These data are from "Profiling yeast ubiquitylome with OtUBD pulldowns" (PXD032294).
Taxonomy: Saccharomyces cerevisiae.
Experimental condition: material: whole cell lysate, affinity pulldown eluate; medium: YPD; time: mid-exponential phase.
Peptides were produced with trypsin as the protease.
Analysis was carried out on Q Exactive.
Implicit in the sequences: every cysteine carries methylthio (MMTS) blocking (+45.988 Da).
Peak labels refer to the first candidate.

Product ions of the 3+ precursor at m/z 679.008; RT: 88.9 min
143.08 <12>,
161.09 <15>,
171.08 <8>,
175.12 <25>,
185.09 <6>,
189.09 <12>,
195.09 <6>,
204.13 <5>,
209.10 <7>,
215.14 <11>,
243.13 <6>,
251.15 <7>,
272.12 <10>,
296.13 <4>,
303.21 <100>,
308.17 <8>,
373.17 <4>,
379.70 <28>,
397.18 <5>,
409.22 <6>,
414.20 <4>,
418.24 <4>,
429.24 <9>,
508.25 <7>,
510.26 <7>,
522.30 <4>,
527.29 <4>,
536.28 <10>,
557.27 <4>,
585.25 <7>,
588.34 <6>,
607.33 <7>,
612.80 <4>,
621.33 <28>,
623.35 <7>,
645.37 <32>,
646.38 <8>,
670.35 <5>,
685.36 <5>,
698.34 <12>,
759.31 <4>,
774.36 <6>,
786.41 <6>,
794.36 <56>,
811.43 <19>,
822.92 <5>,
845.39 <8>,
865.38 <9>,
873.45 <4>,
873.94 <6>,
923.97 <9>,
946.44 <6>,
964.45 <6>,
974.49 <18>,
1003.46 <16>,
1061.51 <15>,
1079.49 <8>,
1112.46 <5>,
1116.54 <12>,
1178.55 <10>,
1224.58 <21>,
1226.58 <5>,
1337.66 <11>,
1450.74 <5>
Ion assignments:
b6: 621.33
b7 2+: 379.70
b10 2+: 536.28
y12: 1178.55
b8 2+: 429.24
y9: 865.38
y11: 1079.49
b2: 209.10
b5: 508.25
y10-H2O: 946.44
y10: 964.45
y2: 204.13
a3: 296.13
Best candidate: HADALIHVVDVSGTTDAEGK (prob. 0.90)
PTMs: none
Theoretical neutral mass: 2034.0018 Da
From protein: Uncharacterized GTP-binding protein YGR210C (YGR210C, P42942)
Species: Saccharomyces cerevisiae
Observed mass: 2034.002 Da
Order taken from the database: H1-A2, D3-L5, S12-E18, G19-K20